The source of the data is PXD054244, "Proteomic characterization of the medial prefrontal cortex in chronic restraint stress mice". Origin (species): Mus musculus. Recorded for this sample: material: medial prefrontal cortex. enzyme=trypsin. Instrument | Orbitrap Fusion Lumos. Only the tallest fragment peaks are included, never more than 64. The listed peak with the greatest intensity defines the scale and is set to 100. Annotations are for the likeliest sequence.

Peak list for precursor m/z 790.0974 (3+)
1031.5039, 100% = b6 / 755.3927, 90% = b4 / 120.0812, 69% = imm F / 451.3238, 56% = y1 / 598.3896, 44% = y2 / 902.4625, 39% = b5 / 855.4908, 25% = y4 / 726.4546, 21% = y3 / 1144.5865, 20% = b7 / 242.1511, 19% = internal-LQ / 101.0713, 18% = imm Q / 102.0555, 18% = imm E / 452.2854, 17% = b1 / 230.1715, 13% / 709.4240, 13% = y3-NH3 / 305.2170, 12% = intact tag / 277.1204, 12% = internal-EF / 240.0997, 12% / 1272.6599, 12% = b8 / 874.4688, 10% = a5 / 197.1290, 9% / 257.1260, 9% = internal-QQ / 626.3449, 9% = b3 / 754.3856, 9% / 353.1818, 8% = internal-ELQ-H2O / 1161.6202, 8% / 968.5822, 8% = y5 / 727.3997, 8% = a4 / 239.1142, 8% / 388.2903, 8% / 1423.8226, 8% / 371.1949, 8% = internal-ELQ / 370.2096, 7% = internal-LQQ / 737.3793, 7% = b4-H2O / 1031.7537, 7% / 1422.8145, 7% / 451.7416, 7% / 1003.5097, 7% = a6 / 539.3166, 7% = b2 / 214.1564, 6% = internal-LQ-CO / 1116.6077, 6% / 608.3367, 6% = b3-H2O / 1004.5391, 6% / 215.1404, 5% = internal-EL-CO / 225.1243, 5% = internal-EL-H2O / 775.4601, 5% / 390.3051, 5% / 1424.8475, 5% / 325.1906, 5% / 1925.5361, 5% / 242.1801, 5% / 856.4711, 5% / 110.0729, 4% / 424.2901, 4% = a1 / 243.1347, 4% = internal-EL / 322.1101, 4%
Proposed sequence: (+304.21)-FSSEFELQQLEQFK(+304.21)
Conf.: 99%
Precursor mass error: +4.1 ppm; Bonds covered: 13 of 13; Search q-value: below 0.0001; Neutral mass: 2367.270 Da; Residues the ladder does not order: none